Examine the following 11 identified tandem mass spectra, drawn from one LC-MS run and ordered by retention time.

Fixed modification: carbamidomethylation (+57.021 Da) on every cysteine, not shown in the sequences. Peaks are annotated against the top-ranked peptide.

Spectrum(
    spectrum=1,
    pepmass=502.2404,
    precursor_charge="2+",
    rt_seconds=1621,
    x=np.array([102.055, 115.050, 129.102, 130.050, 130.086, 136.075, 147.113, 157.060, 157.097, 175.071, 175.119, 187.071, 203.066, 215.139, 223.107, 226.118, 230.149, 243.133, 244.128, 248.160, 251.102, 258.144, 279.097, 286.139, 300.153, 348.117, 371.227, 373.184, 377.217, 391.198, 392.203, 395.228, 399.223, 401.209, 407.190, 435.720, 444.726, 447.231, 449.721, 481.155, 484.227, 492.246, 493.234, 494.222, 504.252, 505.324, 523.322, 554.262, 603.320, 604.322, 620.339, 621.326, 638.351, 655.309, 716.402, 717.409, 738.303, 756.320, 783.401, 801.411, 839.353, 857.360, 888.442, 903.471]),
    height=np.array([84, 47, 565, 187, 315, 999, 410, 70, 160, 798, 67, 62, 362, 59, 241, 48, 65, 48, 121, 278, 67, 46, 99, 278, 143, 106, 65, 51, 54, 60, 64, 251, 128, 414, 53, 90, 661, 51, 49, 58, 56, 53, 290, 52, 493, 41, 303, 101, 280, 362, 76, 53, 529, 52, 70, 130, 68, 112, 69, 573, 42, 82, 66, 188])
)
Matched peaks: 147.113: y1 +K; 248.160: y2 +T; 395.228: y3 +F; 523.322: y4 +K; 638.351: y5 +D; 801.411: y6 +Y; 401.209: y6^2+; 888.442: y7 +S; 444.726: y7^2+; 203.066: b2 +DS; 481.155: b4 +YD; 756.320: b6 +KF; 857.360: b7 +T; 129.102: y1-H2O; 130.086: y1-NH3; 230.149: y2-H2O; 377.217: y3-H2O; 620.339: y5-H2O; 621.326: y5-NH3; 783.401: y6-H2O; 392.203: y6-H2O^2+; 435.720: y7-H2O^2+; 348.117: b3-H2O; 738.303: b6-H2O; 839.353: b7-H2O; 175.071: a2; 493.234: precursor-H2O^2+; 223.107: internal-SY-CO; 244.128: internal-DK; 251.102: internal-SY; 279.097: internal-YD; 391.198: internal-DKF; 407.190: internal-YDK; 492.246: internal-DKFT; 494.222: internal-SYDK; 554.262: internal-YDKF; 136.075: immonium Y
Ranking:
#1 DSYDKFTK [very high]
Error: +0.4 ppm

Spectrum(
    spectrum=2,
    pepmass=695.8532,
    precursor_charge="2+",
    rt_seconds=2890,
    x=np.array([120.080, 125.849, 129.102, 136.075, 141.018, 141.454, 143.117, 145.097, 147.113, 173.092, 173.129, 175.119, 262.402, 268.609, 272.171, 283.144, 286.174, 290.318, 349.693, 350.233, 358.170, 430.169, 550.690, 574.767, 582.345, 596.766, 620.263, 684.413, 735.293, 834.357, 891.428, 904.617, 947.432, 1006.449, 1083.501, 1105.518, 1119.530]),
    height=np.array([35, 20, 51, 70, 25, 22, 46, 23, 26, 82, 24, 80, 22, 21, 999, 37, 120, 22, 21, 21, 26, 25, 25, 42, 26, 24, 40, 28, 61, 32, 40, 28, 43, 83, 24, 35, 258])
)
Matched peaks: 175.119: y1 +R; 272.171: y2 +P; 891.428: y8; 1006.449: y9 +D; 1105.518: y10 +V; 173.092: b2 +TA; 286.174: b3 +L; 1119.530: b11; 145.097: a2; 358.170: internal-DGGK; 120.080: immonium F
Ranking:
#1 TALVDGGKFDDPR [very high]
Error: +2.2 ppm

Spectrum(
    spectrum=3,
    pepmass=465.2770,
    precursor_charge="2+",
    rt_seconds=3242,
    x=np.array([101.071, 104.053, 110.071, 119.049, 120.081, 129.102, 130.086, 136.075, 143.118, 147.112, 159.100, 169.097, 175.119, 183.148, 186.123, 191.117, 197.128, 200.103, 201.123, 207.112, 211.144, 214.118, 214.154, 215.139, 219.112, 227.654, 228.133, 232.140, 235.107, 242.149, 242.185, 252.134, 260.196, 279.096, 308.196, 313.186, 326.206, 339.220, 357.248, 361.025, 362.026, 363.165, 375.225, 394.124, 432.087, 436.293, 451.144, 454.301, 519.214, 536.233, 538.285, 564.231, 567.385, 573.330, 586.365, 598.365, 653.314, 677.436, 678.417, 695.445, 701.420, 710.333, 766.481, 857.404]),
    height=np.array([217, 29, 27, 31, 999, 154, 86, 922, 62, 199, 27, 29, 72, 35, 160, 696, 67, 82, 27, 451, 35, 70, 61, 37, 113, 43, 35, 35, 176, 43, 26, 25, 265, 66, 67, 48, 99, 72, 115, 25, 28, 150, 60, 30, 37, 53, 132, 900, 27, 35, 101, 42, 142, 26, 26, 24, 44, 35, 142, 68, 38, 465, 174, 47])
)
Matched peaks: 147.112: y1 +K; 260.196: y2 +L; 357.248: y3 +P; 454.301: y4 +P; 227.654: y4^2+; 567.385: y5 +I; 695.445: y6 +Q; 766.481: y7 +A; 235.107: b2 +YA; 363.165: b3 +Q; 129.102: y1-H2O; 130.086: y1-NH3; 242.185: y2-H2O; 436.293: y4-H2O; 678.417: y6-NH3; 207.112: a2; 183.148: internal-IP-CO; 200.103: internal-AQ; 211.144: internal-IP; 214.154: internal-QI-CO; 242.149: internal-QI; 308.196: internal-IPP; 313.186: internal-AQI; 101.071: immonium Q; 136.075: immonium Y
Ranking:
#1 YAQIPPLK [very high]
Error: +1.3 ppm
Likely co-fragmented peptide: AFGDYDLK/2 at m/z 464.73, with 219.112: b2; 375.225: y3; 538.285: y4; 653.314: y5; 710.333: y6; 857.404: y7

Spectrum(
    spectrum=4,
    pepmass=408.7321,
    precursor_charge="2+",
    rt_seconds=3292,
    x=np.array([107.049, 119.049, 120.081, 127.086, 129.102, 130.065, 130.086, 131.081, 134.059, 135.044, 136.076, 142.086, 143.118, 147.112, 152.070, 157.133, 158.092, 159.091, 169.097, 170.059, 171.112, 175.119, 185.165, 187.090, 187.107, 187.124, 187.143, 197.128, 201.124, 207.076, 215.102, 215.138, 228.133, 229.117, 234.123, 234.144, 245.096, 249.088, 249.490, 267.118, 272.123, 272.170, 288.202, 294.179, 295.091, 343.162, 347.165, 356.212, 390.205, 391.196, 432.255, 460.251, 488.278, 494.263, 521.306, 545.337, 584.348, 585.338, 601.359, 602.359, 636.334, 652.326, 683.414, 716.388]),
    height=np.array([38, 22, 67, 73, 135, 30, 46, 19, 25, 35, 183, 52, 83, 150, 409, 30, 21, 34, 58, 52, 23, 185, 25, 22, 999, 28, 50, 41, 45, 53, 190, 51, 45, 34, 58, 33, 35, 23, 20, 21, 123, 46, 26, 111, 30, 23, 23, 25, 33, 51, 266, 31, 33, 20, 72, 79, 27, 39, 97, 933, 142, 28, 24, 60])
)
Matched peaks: 175.119: y1 +R; 288.202: y2 +L; 432.255: y4 +GS; 545.337: y5 +L; 602.359: y6 +G; 215.102: b2 +DV; 272.123: b3 +G; 158.092: y1-NH3; 584.348: y6-H2O; 585.338: y6-NH3; 683.414: y7-H2O; 187.107: a2; 143.118: internal-GL-CO; 171.112: internal-GL; 201.124: internal-SL; 228.133: internal-GLG
Ranking:
#1 DVGLGSLR [high]
#2 VDGLERK [very low]
More than one sequence is compatible with the scan.
Error: -0.6 ppm

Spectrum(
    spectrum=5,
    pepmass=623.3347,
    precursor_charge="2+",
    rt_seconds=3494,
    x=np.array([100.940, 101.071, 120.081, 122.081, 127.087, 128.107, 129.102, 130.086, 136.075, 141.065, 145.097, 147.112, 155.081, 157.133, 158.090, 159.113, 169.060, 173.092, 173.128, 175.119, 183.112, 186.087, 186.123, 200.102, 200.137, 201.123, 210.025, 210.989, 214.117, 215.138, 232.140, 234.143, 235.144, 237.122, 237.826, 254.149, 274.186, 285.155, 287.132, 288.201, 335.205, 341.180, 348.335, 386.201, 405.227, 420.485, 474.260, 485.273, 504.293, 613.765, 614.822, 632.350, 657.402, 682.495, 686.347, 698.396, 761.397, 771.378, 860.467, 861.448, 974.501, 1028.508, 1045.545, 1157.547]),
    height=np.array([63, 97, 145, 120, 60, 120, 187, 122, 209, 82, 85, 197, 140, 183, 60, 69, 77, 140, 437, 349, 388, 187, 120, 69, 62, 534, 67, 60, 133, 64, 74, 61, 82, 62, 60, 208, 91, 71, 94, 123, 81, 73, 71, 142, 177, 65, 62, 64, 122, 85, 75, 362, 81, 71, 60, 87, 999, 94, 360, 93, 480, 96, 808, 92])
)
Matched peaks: 175.119: y1 +R; 274.186: y2 +V; 405.227: y3 +M; 504.293: y4 +V; 632.350: y5 +Q; 761.397: y6 +E; 860.467: y7 +V; 974.501: y8 +N; 1045.545: y9 +A; 201.123: b2 +VT; 386.201: b4 +AN; 485.273: b5 +V; 158.090: y1-NH3; 1028.508: y9-NH3; 183.112: b2-H2O; 254.149: b3-H2O; 173.128: a2; 614.822: precursor-NH3^2+; 145.097: internal-TA-CO; 155.081: internal-TA-H2O; 173.092: internal-TA; 186.087: internal-AN; 186.123: internal-NV-CO; 214.117: internal-NV; 285.155: internal-ANV; 287.132: internal-TAN; 101.071: immonium Q
Ranking:
#1 VTANVEQVMVR [very high]
Error: +0.1 ppm

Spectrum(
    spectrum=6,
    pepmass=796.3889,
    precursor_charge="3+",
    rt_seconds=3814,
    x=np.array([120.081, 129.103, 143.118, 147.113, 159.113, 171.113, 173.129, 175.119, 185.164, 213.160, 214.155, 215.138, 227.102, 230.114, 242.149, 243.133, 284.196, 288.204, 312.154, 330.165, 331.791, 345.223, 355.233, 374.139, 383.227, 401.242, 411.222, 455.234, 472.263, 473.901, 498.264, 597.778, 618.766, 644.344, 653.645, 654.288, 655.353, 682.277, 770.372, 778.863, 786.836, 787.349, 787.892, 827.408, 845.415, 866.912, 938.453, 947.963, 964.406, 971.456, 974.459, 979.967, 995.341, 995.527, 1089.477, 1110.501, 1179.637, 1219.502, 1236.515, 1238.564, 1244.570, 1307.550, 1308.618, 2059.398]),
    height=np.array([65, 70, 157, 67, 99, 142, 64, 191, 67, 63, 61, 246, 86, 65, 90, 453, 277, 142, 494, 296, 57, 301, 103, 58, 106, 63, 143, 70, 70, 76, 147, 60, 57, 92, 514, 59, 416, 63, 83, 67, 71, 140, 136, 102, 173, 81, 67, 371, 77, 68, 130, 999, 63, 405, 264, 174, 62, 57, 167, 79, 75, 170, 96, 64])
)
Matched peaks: 175.119: y1 +R; 655.353: y6; 770.372: y7 +D; 995.527: y9 +PK; 498.264: y9^2+; 1179.637: y11 +AL; 979.967: y17^2+; 243.133: b2 +LE; 330.165: b3 +S; 866.912: b15^2+; 947.963: y17-CH4SO^2+; 971.456: y17-NH3^2+; 312.154: b3-H2O; 411.222: b4-H2O; 215.138: a2; 227.102: internal-PE; 374.139: internal-PEM(ox)
Ranking:
#1 LESVPEM(ox)NYEALPKDPNTPAR [high]
Error: -1.1 ppm

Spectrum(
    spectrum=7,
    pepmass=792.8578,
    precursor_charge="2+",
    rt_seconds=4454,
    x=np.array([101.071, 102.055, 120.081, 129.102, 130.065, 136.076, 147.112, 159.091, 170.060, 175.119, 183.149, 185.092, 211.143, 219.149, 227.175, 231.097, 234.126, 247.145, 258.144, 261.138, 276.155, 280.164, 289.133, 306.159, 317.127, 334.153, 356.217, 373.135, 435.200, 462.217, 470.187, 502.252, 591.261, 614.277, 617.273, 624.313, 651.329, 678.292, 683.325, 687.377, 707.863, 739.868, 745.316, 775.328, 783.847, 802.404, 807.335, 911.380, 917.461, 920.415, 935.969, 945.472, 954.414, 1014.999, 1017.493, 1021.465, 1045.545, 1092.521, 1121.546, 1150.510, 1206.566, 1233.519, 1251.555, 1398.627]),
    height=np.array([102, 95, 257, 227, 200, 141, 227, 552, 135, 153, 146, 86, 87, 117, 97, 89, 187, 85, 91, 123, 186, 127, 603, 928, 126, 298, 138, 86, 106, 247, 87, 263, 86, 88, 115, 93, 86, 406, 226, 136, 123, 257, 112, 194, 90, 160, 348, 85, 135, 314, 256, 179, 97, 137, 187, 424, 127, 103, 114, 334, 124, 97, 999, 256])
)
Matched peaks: 147.112: y1 +K; 276.155: y2 +E; 462.217: y4 +GE; 591.261: y5 +E; 678.292: y6 +S; 807.335: y7 +E; 920.415: y8 +L; 1021.465: y9 +T; 1150.510: y10 +E; 1251.555: y11 +T; 1398.627: y12 +F; 334.153: b2 +WF; 435.200: b3 +T; 129.102: y1-H2O; 258.144: y2-H2O; 617.273: y11-H2O^2+; 306.159: a2; 783.847: precursor-H2O^2+; 231.097: internal-TE; 102.055: immonium E; 120.081: immonium F; 159.091: immonium W
Ranking:
#1 WFTETLESEGEEK [very high]
Error: +1.2 ppm

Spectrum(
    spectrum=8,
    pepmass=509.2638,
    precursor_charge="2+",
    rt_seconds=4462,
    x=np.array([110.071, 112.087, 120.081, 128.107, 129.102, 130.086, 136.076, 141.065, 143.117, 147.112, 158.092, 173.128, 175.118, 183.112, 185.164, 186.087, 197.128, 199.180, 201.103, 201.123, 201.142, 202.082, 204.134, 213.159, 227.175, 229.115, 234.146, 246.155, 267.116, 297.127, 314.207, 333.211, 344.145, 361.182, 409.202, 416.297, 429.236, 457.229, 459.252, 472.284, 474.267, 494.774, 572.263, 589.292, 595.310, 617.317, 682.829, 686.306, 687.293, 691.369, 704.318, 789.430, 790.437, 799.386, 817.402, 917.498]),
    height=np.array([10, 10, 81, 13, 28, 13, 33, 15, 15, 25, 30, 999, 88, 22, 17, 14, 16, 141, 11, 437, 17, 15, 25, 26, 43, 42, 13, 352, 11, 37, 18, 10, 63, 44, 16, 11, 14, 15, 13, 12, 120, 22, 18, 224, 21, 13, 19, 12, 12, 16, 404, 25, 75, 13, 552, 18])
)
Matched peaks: 175.118: y1 +R; 246.155: y2 +A; 361.182: y3 +D; 474.267: y4 +I; 589.292: y5 +D; 704.318: y6 +D; 817.402: y7 +L; 409.202: y7^2+; 201.123: b2 +SL; 314.207: b3 +L; 429.236: b4 +D; 158.092: y1-NH3; 572.263: y5-NH3; 686.306: y6-H2O; 687.293: y6-NH3; 799.386: y7-H2O; 457.229: y8-NH3^2+; 183.112: b2-H2O; 173.128: a2; 199.180: internal-LL-CO; 227.175: internal-LL; 344.145: internal-LDD; 112.087: immonium R-NH3
Ranking:
#1 SLLDDIDAR [very high]
Error: -0.8 ppm

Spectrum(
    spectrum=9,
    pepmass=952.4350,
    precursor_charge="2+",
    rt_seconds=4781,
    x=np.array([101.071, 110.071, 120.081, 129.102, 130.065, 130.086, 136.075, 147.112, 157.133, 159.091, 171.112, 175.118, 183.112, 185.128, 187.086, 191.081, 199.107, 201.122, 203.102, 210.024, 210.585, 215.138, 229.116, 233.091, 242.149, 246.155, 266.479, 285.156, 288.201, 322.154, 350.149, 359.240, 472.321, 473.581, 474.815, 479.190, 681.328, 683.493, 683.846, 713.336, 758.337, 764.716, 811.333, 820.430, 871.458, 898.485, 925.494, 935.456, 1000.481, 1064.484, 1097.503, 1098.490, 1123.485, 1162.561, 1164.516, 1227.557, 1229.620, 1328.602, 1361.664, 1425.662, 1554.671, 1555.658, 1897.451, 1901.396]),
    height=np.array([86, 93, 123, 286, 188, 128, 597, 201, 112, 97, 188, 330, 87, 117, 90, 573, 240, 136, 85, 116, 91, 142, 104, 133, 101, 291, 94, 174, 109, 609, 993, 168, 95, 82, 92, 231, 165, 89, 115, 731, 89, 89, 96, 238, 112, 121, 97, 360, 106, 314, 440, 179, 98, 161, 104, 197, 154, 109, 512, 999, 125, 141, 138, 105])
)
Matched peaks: 175.118: y1 +R; 246.155: y2 +A; 359.240: y3 +I; 472.321: y4 +L; 820.430: y7 +SM(ox)N; 935.456: y8 +D; 1227.557: y10 +YE; 1328.602: y11 +T; 1425.662: y12 +P; 713.336: y12^2+; 350.149: b2 +YW; 479.190: b3 +E; 871.458: y8-CH4SO; 1361.664: y12-CH4SO; 322.154: a2; 157.133: internal-IA-CO; 171.112: internal-PT-CO; 185.128: internal-IA; 199.107: internal-PT; 136.075: immonium Y; 159.091: immonium W
Ranking:
#1 YWEPTYEDSM(ox)NLIAR [very high]
Error: +5.1 ppm

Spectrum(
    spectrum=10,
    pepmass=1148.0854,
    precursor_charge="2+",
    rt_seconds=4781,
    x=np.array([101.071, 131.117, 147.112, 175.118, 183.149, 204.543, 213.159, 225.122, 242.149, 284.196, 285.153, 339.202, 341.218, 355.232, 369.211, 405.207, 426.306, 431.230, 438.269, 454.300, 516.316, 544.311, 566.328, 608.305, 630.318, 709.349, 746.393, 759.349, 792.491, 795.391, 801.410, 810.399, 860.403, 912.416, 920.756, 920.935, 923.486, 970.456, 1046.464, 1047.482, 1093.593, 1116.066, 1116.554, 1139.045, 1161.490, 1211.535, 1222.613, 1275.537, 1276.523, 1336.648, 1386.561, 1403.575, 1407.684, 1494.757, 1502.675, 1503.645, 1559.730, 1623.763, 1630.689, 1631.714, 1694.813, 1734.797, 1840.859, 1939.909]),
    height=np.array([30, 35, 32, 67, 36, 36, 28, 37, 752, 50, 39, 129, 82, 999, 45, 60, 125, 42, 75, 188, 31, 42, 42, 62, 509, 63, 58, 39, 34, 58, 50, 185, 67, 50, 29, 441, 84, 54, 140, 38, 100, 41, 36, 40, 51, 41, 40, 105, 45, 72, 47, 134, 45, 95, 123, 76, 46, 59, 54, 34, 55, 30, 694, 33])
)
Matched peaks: 147.112: y1 +K; 608.305: y5; 709.349: y6 +T; 810.399: y7 +T; 923.486: y8 +I; 1093.593: y10 +GL; 1222.613: y11 +E; 1336.648: y12 +N; 1407.684: y13 +A; 1494.757: y14 +S; 1623.763: y15 +E; 284.196: b3 +LLG; 544.311: b5 +LM(ox); 801.410: b7 +QE; 1734.797: y16-NH3; 516.316: a5; 101.071: immonium Q
Ranking:
#1 LLGLM(ox)QESANEGLITTSQM(ox)VK [high]
Error: +2.8 ppm
Likely co-fragmented peptide: IQLVPLQVQNDGETEPGATER/2 at m/z 1147.58, with 175.118: y1; 242.149: b2; 355.232: b3; 405.207: y3; 454.300: b4; 630.318: y6; 792.491: b7; 860.403: y8; 1046.464: y10; 1161.490: y11; 1275.537: y12; 1840.859: y17

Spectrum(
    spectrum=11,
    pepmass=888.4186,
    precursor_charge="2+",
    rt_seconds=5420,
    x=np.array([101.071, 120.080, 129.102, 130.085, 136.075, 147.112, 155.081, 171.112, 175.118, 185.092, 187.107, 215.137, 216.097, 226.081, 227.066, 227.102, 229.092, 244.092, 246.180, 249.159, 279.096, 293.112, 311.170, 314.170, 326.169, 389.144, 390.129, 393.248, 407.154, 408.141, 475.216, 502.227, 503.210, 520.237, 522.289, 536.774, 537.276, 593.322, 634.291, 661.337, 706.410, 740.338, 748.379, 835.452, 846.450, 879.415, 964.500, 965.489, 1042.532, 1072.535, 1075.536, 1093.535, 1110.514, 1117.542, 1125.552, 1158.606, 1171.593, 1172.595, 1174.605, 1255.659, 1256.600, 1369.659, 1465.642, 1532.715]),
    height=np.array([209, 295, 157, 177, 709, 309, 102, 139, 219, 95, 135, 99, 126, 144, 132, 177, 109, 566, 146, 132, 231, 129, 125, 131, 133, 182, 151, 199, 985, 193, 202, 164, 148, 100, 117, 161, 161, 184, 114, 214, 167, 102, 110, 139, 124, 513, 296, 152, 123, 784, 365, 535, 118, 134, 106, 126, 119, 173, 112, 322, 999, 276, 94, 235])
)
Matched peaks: 147.112: y1 +K; 246.180: y2 +V; 393.248: y3 +F; 522.289: y4 +E; 593.322: y5 +A; 706.410: y6 +L; 835.452: y7 +E; 964.500: y8 +E; 1093.535: y9 +E; 1256.600: y10 +Y; 244.092: b2 +QD; 407.154: b3 +Y; 520.237: b4 +I; 129.102: y1-H2O; 130.085: y1-NH3; 226.081: b2-H2O; 227.066: b2-NH3; 389.144: b3-H2O; 390.129: b3-NH3; 502.227: b4-H2O; 503.210: b4-NH3; 101.071: a1; 216.097: a2; 879.415: precursor-H2O^2+; 279.096: internal-DY; 293.112: internal-YE; 314.170: internal-ELA; 120.080: immonium F; 136.075: immonium Y
Ranking:
#1 QDYIYEEELAEFVK [very high]
Error: -4.2 ppm

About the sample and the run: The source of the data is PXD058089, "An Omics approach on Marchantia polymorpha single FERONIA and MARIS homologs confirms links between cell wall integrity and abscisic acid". In terms of species, the sample is from Marchantia polymorpha. Sample conditions: run type: fraction series; material: thallus with rhizoids; pooled conditions: Tak-1, Tak-2, Mpfer-1, Mpmri-1; extract: strong cation exchange fractionation; fraction: SCX fraction 6. Peptides were generated by digestion with trypsin. For these measurements the instrument was Q Exactive Plus and fragmentation was done by HCD.